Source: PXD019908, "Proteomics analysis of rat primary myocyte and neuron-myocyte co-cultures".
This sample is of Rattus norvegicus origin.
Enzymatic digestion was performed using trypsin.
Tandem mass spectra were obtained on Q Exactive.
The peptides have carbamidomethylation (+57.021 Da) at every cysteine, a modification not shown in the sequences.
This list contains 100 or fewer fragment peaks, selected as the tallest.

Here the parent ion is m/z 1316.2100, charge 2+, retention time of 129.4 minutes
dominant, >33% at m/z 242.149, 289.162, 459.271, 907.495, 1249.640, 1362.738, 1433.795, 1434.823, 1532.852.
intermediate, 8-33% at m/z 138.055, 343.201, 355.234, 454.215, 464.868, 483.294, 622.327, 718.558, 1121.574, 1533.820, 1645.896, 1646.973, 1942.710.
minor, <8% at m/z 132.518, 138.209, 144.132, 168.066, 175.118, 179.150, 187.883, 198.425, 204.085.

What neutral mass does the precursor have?
Taking the proton mass 1.00728 off the m/z and then multiplying by 2 gives 2630.405 Da.

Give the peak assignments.
175.118 is y1, 289.162 is y3, 459.271 is y5, 622.327 is y6, 907.495 is y9, 1121.574 is y11, 1249.640 is y13, 1362.738 is y14, 1433.795 is y15, 1532.852 is y16, 1645.896 is y17, 242.149 is b2, 355.234 is b3, 483.294 is b4

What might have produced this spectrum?
LQLQTDSEALVALGAVDTALYAVGGR
Posterior probability: 90%

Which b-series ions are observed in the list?
b2, b3 and b4.